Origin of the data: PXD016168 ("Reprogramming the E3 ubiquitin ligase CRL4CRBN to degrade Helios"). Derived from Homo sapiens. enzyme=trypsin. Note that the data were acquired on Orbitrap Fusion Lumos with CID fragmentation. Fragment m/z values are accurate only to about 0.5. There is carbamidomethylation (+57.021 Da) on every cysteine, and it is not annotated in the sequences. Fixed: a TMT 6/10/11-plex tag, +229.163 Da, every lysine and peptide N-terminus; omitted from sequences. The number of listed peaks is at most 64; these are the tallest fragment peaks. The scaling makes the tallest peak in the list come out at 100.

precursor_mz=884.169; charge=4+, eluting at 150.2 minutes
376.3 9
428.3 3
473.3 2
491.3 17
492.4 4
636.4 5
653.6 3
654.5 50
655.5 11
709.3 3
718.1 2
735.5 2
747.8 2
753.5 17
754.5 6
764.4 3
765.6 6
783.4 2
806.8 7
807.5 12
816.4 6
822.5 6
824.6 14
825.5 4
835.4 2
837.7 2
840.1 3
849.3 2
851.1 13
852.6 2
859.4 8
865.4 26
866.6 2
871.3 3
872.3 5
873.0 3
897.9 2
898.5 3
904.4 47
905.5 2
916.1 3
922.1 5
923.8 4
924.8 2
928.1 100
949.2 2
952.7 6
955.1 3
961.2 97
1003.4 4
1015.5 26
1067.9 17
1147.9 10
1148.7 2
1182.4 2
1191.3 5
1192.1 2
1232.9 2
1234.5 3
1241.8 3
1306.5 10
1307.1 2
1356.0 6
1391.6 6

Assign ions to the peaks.
376.3 [y1 +K], 491.3 [y2 +D], 654.5 [y3 +Y], 753.5 [y4 +V], 824.6 [y5 +A], 765.6 [y11++], 961.2 [y14++ +MCT], 1003.4 [b7], 1067.9 [b16++], 1147.9 [b17++ +C], 1191.3 [b18++ +S], 1241.8 [b19++ +T], 1306.5 [b20++ +E], 636.4 [y3-H2O], 492.4 [y2 13C], 655.5 [y3 13C], 754.5 [y4 13C], 825.5 [y5 13C]

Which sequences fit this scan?
* AETDVEEIYHPVMCTECSTEVAVYDK (near certain, 99%)

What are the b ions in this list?
b7, b16, b17, b18, b19 and b20.